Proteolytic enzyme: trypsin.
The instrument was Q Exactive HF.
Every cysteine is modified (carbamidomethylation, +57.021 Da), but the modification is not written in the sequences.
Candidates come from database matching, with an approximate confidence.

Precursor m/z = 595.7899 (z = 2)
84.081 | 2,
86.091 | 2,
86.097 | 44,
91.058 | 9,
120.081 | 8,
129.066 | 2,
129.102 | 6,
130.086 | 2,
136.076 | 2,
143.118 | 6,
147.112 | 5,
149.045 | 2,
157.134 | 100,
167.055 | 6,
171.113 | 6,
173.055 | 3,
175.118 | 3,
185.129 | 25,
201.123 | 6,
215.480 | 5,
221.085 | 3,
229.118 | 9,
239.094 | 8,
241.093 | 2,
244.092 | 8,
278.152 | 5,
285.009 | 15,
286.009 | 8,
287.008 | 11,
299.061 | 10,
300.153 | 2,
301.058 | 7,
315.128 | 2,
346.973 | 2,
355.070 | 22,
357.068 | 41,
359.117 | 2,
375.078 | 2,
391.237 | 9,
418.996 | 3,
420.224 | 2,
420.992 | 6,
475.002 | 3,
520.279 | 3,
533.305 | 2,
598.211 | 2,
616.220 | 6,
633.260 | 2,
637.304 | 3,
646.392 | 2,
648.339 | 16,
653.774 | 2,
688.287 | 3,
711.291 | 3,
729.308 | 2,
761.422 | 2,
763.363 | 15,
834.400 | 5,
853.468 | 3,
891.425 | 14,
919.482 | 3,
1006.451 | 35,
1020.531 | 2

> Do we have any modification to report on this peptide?
The answer is no.

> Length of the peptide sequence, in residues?
The peptide is 12 residues long.

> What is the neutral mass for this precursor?
1189.565 Da, where the mass equals 2 times (m/z − 1.00728).

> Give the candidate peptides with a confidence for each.
AIDGADGAELMK
ID confidence: very high

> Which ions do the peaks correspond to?
imm(K-NH3) = 84.081 | imm(L/I) = 86.097 | GA internal = 129.066 | y1-H2O = 129.102 | y1-NH3 = 130.086 | y1 = 147.112 | a2 = 157.134 | DG internal = 173.055 | b2 = 185.129 | ID-CO internal = 201.123 | ID internal = 229.118 | DGA internal = 244.092 | y2 = 278.152 | b3 = 300.153 | ADGA internal = 315.128 | DGAD internal = 359.117 | y3 = 391.237 | y4 = 520.279 | y6 = 648.339 | y7 = 763.363 | y8 = 834.400 | y9 = 891.425 | y10 = 1006.451

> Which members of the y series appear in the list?
y1, y2, y3, y4, y6, y7, y8, y9 and y10.

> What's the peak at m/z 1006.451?
m/z 1006.451 is y10: the last 10 residues (DGADGAELMK), charge 1+.